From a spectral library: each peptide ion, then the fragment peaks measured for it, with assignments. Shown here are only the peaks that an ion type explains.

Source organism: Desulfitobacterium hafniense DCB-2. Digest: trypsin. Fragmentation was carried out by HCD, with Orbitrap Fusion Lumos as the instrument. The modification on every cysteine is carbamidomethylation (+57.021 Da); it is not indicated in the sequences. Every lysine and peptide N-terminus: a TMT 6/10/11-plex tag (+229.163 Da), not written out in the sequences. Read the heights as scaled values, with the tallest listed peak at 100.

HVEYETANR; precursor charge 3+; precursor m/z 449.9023
102.056 9 imm(E)
112.088 1 imm(R-NH3)
136.077 38 imm(Y)
145.098 2 internal-TA-CO
158.094 4 y1-NH3
173.093 2 internal-TA
175.120 14 y1
184.120 8 b1^2+
186.089 2 internal-AN
201.125 2 internal-VE-CO
229.120 2 internal-VE
230.172 27 tag ion
233.654 3 b2^2+
265.120 7 internal-EY-CO
272.137 11 y2-NH3
275.105 1 internal-EY-H2O
289.164 5 y2
293.115 5 internal-EY
298.176 10 b3^2+
339.237 17 a1
343.175 4 y3-NH3
360.202 13 y3
367.232 100 b1
376.153 2 internal-YET-H2O
379.709 2 b4^2+
394.164 1 internal-YET
438.307 5 a2
443.240 2 y4-H2O
461.251 33 y4
466.302 26 b2
567.351 5 a3
572.284 10 y5-H2O
590.294 19 y5
595.346 28 b3
730.415 2 a4
735.348 1 y6-H2O
753.359 14 y6
758.410 2 b4
864.392 3 y7-H2O
882.402 3 y7
Est. probability: 0.99

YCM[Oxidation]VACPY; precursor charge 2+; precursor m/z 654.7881
133.044 15 imm(C(cam))
136.076 4 imm(Y)
182.082 4 y1
230.171 43 tag ion
279.135 100 y2
365.240 5 a1
393.235 18 b1
421.156 7 y3-H2O
439.166 7 y3
525.272 10 a2
553.267 48 b2
636.304 36 b3-CH4SO
700.302 46 b3
735.372 35 b4-CH4SO
771.377 15 a4
799.371 22 b4
806.410 33 b5-CH4SO
870.407 21 b5
966.442 8 b6-CH4SO
1002.444 6 a6
1030.438 5 b6
Est. probability: 0.99

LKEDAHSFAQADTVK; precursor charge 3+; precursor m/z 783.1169
110.072 31 imm(H)
120.081 10 imm(F)
230.171 100 tag ion
315.261 8 a1
343.256 7 b1
376.278 61 y1
472.796 89 b4^2+
475.346 20 y2
508.315 17 b5^2+
576.394 58 y3
576.844 56 b6^2+
611.355 39 b7-H2O^2+
620.360 38 b7^2+
684.890 18 b8-H2O^2+
691.421 30 y4
693.896 12 b8^2+
694.397 15 b8^2+ isotope
700.514 7 b2
729.414 13 b9^2+
762.457 40 y5
793.443 10 b10^2+
829.557 8 b3
872.505 11 y6-H2O
873.498 16 y6-NH3
886.473 8 b12^2+
890.515 18 y6
944.583 59 b4
961.552 21 y7
987.624 8 a5
1015.620 23 b5
1108.620 15 y8
1195.653 13 y9
1196.655 14 y9 isotope
Est. probability: 0.99

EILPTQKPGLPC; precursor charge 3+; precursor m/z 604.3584
133.044 2 imm(C(cam))
155.083 8 internal-PG
179.050 32 y1
230.172 44 tag ion
268.167 3 internal-PGL
276.103 100 y2
331.220 5 a1
359.216 22 b1
365.221 1 internal-PGLP
389.188 2 y3
444.306 7 a2
472.301 32 b2
486.328 3 internal-QK
512.344 2 internal-KPG
543.264 7 y5
557.391 4 a3
585.385 41 b3
587.376 1 internal-TQK
625.428 2 internal-KPGL
625.902 2 b7-H2O^2+
626.403 3 b7-H2O^2+ isotope
634.908 24 b7^2+
635.409 30 b7^2+ isotope
684.430 6 internal-PTQK
711.946 12 b9^2+
765.476 2 b5-H2O
768.487 3 b10^2+
783.488 2 b5
838.505 3 internal-PTQKPG
911.547 3 b6
Est. probability: 0.99

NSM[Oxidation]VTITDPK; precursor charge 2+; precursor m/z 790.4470
230.171 43 tag ion
316.219 3 a1
344.214 9 b1
376.277 15 y1
403.252 5 a2
431.246 10 b2
473.330 100 y2
514.285 7 b3-CH4SO
578.283 4 b3
613.353 8 b4-CH4SO
677.351 3 b4
689.407 2 y4
714.401 10 b5-CH4SO
758.444 11 prec-CH4SO^2+
778.397 4 b5
802.490 4 y5
827.484 5 b6-CH4SO
903.539 2 y6
928.531 4 b7-CH4SO
1043.560 27 b8-CH4SO
1107.558 5 b8
Est. probability: 0.99

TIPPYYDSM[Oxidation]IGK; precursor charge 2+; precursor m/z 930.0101
136.076 8 imm(Y)
230.171 56 tag ion
303.224 27 a1
331.219 100 b1
358.177 6 internal-PPY
376.277 18 y1
416.309 29 a2
426.293 9 b2-H2O
433.299 34 y2
444.303 55 b2
521.242 8 internal-PPYY
546.383 17 y3
629.420 10 y4-CH4SO
636.267 15 internal-PPYYD
716.452 33 y5-CH4SO
801.474 5 b5
831.478 15 y6-CH4SO
898.007 8 prec-CH4SO^2+
994.543 13 y7-CH4SO
1079.559 6 b7
1157.603 9 y8-CH4SO
1254.658 25 y9-CH4SO
1351.710 56 y10-CH4SO
1464.798 5 y11-CH4SO
Est. probability: 0.99